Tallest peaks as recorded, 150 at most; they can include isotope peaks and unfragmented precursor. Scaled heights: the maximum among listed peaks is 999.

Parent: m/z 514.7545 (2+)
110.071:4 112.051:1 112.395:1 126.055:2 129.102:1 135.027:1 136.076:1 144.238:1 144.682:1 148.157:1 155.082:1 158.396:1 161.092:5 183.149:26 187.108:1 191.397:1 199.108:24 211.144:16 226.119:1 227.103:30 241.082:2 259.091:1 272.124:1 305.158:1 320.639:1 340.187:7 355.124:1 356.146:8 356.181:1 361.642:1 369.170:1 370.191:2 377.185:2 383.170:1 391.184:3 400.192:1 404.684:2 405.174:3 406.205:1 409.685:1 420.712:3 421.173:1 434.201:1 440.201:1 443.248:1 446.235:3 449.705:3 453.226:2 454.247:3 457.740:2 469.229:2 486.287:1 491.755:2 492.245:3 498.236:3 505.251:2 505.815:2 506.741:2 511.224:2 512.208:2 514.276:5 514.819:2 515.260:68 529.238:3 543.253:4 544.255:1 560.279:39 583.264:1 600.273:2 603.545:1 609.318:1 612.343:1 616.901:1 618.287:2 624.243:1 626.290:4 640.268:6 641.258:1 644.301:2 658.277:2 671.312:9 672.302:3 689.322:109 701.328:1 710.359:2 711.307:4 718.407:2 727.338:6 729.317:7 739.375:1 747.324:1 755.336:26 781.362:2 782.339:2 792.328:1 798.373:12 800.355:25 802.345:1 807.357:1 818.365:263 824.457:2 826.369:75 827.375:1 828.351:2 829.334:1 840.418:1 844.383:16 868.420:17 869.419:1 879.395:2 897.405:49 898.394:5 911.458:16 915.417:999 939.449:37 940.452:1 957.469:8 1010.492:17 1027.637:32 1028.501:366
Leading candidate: LPEENREAA [98%]
Modified residues: none
Monoisotopic mass: 1027.4934 Da
Precursor mass error: +1.0 ppm
Intensity explained: 85%
Backbone bonds with an ion: 8 of 8
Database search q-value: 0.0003
Organism: Homo sapiens
Assigned peaks:
161.092 → y2+
183.149 → a2+
199.108 → internal PE-CO
211.144 → b2+
227.103 → internal PE
241.082 → internal EE-H2O
259.091 → internal EE
272.124 → y3-H2O+
340.187 → b3+
356.146 → internal PEE
370.191 → b6++
400.192 → internal ENR
409.685 → y7++
446.235 → y4+
469.229 → b4+
529.238 → internal EENR
543.253 → y5-NH3+
544.255 → y5-NH3+ M+1
560.279 → y5+
626.290 → internal PEENR
671.312 → y6-H2O+
689.322 → y6+
739.375 → b6+
755.336 → internal PEENRE
800.355 → y7-H2O+
818.365 → y7+
840.418 → a7+
868.420 → b7+
869.419 → b7+ M+1
897.405 → y8-H2O+
898.394 → y8-NH3+
911.458 → a8+
915.417 → y8+
939.449 → b8+
940.452 → b8+ M+1
1028.501 → prec+

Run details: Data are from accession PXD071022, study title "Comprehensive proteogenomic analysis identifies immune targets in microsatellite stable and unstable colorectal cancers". This sample is of Homo sapiens origin. Protease: none. Spectra were acquired on Orbitrap Ascend.